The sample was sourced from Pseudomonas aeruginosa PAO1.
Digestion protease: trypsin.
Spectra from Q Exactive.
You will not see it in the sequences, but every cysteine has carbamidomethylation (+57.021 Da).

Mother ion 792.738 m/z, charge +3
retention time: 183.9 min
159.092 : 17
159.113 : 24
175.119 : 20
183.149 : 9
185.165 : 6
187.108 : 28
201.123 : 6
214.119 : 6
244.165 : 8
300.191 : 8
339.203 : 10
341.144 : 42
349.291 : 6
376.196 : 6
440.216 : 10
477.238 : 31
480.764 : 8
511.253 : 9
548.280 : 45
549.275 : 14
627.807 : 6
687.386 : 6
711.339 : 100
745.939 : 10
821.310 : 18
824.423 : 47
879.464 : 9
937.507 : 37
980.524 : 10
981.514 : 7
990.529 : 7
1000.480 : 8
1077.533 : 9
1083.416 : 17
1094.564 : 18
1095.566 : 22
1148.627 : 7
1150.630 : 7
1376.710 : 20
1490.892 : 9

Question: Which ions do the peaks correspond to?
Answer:
175.119 y1
376.196 y3
477.238 y4
548.280 y5
711.339 y6
824.423 y7
937.507 y8
1150.630 y10
1376.710 y12
981.514 y18 2+
1095.566 y20 2+
187.108 b2
300.191 b3
1000.480 b10
159.113 a2
201.123 int SL
214.119 int NV
341.144 int PEN
440.216 int PENV

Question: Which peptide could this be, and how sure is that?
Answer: SVLDGSLEQAPENVLLYATSNR - near certain, 99%

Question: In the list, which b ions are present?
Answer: b2, b3 and b10.

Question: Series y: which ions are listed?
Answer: y1, y3, y4, y5, y6, y7, y8, y10, y12, y18 and y20.

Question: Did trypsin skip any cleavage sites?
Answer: The peptide contains none.